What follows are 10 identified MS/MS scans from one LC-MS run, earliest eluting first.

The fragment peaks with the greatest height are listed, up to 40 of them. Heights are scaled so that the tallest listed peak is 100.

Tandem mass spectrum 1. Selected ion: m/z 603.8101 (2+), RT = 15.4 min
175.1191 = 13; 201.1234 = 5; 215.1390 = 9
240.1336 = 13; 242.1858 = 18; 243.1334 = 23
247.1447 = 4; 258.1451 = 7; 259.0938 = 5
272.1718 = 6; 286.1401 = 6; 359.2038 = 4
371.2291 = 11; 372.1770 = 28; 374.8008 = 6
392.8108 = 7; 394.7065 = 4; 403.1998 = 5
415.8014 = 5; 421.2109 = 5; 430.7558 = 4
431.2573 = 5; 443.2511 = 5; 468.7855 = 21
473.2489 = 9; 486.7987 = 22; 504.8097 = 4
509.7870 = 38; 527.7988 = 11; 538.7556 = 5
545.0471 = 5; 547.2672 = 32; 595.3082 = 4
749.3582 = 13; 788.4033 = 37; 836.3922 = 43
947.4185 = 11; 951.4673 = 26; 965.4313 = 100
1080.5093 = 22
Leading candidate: LKESFENSPR
ID confidence: 0.99
Marked peaks: 175.1191 -> y1+, 240.1336 -> internal-KE-H2O, 242.1858 -> b2+, 258.1451 -> internal-KE, 272.1718 -> y2+, 359.2038 -> y3+, 371.2291 -> b3+, 473.2489 -> y4+, 538.7556 -> y9-NH3++, 547.2672 -> y9++, 749.3582 -> y6+, 836.3922 -> y7+, 947.4185 -> y8-H2O+, 965.4313 -> y8+

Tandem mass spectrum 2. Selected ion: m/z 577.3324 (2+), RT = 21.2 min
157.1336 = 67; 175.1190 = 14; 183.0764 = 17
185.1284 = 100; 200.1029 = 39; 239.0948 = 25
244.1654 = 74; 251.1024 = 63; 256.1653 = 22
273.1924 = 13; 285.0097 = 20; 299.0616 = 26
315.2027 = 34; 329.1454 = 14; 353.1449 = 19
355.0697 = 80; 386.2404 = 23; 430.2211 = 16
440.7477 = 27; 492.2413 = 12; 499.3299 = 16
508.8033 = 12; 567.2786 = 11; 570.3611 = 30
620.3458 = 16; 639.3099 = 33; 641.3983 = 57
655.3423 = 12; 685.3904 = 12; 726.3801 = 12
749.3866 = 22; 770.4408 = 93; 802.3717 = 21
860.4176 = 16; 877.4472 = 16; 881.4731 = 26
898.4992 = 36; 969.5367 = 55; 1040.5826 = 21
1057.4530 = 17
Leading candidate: LAAQEAALAAPK
ID confidence: 0.99
Marked peaks: 157.1336 -> a2+, 185.1284 -> b2+, 200.1029 -> internal-AQ, 244.1654 -> y2+, 256.1653 -> b3+, 315.2027 -> y3+, 329.1454 -> internal-AQE, 386.2404 -> y4+, 440.7477 -> y9-H2O++, 567.2786 -> b6-NH3+, 570.3611 -> y6+, 641.3983 -> y7+, 655.3423 -> b7+, 770.4408 -> y8+, 881.4731 -> y9-NH3+, 898.4992 -> y9+, 969.5367 -> y10+, 1040.5826 -> y11+

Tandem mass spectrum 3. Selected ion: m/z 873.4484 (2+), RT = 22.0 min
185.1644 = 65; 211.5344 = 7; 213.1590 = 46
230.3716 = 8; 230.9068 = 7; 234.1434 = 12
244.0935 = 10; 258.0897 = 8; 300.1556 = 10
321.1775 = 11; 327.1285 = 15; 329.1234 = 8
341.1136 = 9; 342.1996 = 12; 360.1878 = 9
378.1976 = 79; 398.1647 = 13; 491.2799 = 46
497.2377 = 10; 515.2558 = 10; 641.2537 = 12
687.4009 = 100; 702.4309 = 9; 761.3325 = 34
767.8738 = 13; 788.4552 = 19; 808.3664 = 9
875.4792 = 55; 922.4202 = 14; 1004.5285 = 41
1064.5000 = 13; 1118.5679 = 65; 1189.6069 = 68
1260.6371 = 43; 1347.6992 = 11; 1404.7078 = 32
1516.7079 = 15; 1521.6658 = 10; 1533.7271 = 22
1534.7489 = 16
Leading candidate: VIEGSAANESTPVIGSSK
ID confidence: 0.99
Marked peaks: 185.1644 -> a2+, 213.1590 -> b2+, 234.1434 -> y2+, 244.0935 -> internal-NE, 300.1556 -> internal-IEG, 321.1775 -> y3+, 342.1996 -> b3+, 360.1878 -> y4-H2O+, 378.1976 -> y4+, 491.2799 -> y5+, 687.4009 -> y7+, 788.4552 -> y8+, 875.4792 -> y9+, 1004.5285 -> y10+, 1118.5679 -> y11+, 1189.6069 -> y12+, 1260.6371 -> y13+, 1347.6992 -> y14+, 1404.7078 -> y15+, 1516.7079 -> y16-NH3+, 1533.7271 -> y16+

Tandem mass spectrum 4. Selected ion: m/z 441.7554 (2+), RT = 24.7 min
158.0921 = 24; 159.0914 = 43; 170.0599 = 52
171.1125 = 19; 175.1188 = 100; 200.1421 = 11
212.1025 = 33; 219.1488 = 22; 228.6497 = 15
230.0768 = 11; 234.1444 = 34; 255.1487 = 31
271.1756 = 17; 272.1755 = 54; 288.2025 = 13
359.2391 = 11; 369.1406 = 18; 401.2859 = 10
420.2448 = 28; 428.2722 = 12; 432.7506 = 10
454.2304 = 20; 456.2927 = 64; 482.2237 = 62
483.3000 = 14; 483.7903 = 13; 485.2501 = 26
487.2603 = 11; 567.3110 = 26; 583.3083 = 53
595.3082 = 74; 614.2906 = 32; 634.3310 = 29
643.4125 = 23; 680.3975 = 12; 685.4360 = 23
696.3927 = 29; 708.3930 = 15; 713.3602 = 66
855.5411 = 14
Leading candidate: [-17.0265]-QQELLIR
ID confidence: 0.98
Marked peaks: 158.0921 -> y1-NH3+, 175.1188 -> y1+, 212.1025 -> a2+, 271.1756 -> y2-NH3+, 288.2025 -> y2+, 369.1406 -> b3+, 401.2859 -> y3+, 432.7506 -> p-H2O++, 454.2304 -> a4+, 482.2237 -> b4+, 567.3110 -> a5+, 595.3082 -> b5+, 643.4125 -> y5+, 680.3975 -> a6+, 708.3930 -> b6+

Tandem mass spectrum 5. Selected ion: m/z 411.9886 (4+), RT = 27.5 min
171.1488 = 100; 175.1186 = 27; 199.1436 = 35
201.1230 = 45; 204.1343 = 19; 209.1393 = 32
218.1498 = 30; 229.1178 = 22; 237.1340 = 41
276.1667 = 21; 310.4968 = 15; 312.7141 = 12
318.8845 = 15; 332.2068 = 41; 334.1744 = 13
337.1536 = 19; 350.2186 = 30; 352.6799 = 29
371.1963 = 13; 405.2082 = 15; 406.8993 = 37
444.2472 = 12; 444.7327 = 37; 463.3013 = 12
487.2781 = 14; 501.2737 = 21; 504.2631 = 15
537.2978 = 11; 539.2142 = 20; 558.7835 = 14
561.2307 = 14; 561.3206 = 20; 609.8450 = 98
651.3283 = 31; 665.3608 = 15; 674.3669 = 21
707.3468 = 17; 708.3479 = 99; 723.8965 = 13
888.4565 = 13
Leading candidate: VVVEPHRHGGVFIAK
ID confidence: 0.90
Marked peaks: 171.1488 -> a2+, 199.1436 -> b2+, 201.1230 -> y2-NH3+, 218.1498 -> y2+, 406.8993 -> y11+++, 561.3206 -> y10++, 609.8450 -> y11++, 665.3608 -> y12-H2O++, 674.3669 -> y12++, 723.8965 -> y13++

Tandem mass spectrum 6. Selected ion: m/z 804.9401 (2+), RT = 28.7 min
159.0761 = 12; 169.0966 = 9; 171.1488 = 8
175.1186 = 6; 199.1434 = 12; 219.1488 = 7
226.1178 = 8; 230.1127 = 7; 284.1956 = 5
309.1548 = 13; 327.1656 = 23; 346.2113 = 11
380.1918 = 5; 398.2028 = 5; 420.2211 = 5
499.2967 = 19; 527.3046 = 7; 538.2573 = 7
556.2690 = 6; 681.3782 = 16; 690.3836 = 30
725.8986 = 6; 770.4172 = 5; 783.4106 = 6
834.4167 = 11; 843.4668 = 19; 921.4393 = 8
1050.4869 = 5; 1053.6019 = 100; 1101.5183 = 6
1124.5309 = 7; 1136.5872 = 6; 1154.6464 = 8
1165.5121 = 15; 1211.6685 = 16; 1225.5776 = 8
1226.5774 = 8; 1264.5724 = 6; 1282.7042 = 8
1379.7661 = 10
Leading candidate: ASPAQRTRIQNPNR
ID confidence: 0.85
Other candidates: ASAPQRTRIQNPNR (0.05)
The peaks leave doubt about the order of one residue pair.
Marked peaks (top candidate): 159.0761 -> b2+, 175.1186 -> y1+, 309.1548 -> b4-H2O+, 327.1656 -> b4+, 725.8986 -> y12++, 1154.6464 -> y9+, 1282.7042 -> y10+

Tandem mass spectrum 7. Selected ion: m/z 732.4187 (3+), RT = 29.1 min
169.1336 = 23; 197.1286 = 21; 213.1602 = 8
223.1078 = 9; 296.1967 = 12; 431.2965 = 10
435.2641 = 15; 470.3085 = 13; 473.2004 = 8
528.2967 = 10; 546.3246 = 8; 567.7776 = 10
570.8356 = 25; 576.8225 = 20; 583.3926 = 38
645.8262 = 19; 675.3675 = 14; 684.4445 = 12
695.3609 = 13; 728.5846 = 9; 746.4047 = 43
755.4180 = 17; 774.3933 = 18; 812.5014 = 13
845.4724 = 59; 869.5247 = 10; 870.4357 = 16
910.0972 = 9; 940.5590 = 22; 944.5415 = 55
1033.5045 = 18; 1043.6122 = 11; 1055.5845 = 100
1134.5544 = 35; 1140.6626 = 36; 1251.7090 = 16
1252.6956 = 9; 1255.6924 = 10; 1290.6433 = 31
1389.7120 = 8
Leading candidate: RITVITQGADPVVVAEDGKVK
ID confidence: 0.99
Marked peaks: 169.1336 -> internal-PV-CO, 197.1286 -> internal-PV, 213.1602 -> internal-VI, 296.1967 -> internal-PVV, 431.2965 -> y4+, 435.2641 -> b8++, 470.3085 -> b4+, 528.2967 -> b10++, 546.3246 -> y5+, 570.8356 -> y11++, 576.8225 -> b11++, 583.3926 -> b5+, 675.3675 -> y6+, 684.4445 -> b6+, 746.4047 -> y7+, 812.5014 -> b7+, 845.4724 -> y8+, 869.5247 -> b8+, 940.5590 -> b9+, 944.5415 -> y9+, 1043.6122 -> y10+, 1055.5845 -> b10+, 1140.6626 -> y11+, 1251.7090 -> b12+, 1255.6924 -> y12+

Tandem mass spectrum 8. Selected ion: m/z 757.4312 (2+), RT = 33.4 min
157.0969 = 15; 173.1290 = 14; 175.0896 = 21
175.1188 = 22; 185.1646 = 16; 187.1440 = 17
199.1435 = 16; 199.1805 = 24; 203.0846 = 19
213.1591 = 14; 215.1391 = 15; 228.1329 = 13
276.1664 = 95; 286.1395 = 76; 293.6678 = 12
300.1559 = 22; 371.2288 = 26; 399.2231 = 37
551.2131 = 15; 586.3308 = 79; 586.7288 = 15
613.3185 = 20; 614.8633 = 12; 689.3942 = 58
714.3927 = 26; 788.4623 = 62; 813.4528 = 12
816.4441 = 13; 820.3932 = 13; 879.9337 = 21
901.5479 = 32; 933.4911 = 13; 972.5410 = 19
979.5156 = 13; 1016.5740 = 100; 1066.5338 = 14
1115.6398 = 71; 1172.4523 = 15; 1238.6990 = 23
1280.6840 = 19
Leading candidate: VGEIVDIVGLKDTR
ID confidence: 0.99
Marked peaks: 157.0969 -> b2+, 175.1188 -> y1+, 185.1646 -> internal-IV-CO, 213.1591 -> internal-IV, 276.1664 -> y2+, 286.1395 -> b3+, 300.1559 -> internal-GEI, 371.2288 -> a4+, 399.2231 -> b4+, 613.3185 -> b6+, 614.8633 -> y11++, 689.3942 -> y6+, 788.4623 -> y7+, 901.5479 -> y8+, 1016.5740 -> y9+, 1115.6398 -> y10+, 1238.6990 -> b12+

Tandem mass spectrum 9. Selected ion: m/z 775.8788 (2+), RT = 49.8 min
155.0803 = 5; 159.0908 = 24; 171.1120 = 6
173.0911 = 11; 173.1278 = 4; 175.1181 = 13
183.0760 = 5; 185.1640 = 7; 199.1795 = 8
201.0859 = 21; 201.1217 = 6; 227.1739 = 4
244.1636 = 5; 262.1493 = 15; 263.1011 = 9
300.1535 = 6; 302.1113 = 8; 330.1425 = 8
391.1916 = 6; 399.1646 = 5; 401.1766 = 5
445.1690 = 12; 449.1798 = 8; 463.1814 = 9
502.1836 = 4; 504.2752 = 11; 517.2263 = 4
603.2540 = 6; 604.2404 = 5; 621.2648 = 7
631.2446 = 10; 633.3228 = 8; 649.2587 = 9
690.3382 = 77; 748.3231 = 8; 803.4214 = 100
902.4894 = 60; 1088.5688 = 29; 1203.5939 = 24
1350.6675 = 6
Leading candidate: EAFDWVIGEIESR
ID confidence: 0.99
Marked peaks: 159.0908 -> imm. W, 171.1120 -> internal-IG, 173.0911 -> a2+, 175.1181 -> y1+, 183.0760 -> b2-H2O+, 201.0859 -> b2+, 262.1493 -> y2+, 263.1011 -> internal-FD, 300.1535 -> internal-IGE, 302.1113 -> internal-DW, 330.1425 -> b3-H2O+, 391.1916 -> y3+, 401.1766 -> internal-DWV, 445.1690 -> b4-H2O+, 449.1798 -> internal-FDW, 463.1814 -> b4+, 504.2752 -> y4+, 621.2648 -> a5+, 631.2446 -> b5-H2O+, 633.3228 -> y5+, 649.2587 -> b5+, 690.3382 -> y6+, 748.3231 -> b6+, 803.4214 -> y7+, 902.4894 -> y8+, 1088.5688 -> y9+, 1203.5939 -> y10+, 1350.6675 -> y11+

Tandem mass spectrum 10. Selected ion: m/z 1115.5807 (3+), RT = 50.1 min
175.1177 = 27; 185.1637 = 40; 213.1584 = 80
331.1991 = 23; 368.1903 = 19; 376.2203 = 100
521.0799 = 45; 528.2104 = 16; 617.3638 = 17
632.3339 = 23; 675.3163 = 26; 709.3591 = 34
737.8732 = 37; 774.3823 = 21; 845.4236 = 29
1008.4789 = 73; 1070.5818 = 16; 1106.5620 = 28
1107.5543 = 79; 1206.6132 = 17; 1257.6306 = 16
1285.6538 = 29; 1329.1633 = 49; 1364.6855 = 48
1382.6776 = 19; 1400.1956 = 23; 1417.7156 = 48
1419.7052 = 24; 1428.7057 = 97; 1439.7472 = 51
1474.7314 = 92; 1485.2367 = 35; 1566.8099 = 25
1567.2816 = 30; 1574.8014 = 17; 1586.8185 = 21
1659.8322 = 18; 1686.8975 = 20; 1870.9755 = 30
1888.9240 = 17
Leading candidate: VLYLGAASGTTVSHVSDLVGPGGVVYAVEFSHR
ID confidence: 0.99
Marked peaks: 175.1177 -> y1+, 185.1637 -> a2+, 213.1584 -> b2+, 376.2203 -> b3+, 617.3638 -> b6+, 632.3339 -> y11++, 675.3163 -> y5+, 709.3591 -> y13++, 737.8732 -> y14++, 774.3823 -> y6+, 845.4236 -> y7+, 1008.4789 -> y8+, 1106.5620 -> y21++, 1107.5543 -> y9+, 1206.6132 -> y10+, 1285.6538 -> y25++, 1329.1633 -> y26++, 1364.6855 -> y27++, 1400.1956 -> y28++, 1417.7156 -> y13+, 1419.7052 -> y29-H2O++, 1428.7057 -> y29++, 1474.7314 -> y14+, 1485.2367 -> y30++, 1566.8099 -> y31++, 1686.8975 -> y16+, 1870.9755 -> b19+, 1888.9240 -> y18+

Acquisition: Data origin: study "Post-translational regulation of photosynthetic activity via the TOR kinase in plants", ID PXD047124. The sample was obtained from Nicotiana benthamiana. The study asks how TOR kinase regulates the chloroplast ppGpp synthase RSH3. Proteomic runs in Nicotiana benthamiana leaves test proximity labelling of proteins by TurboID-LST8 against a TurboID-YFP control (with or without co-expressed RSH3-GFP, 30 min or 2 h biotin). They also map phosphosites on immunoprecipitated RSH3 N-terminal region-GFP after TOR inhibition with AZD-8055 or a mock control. Sample details: material: leaf; treatment: AZD-8055 (TOR inhibitor); dose: 10 µM. Proteins were subjected to digestion with trypsin. The instrument in this experiment was Q Exactive; ions were fragmented by HCD.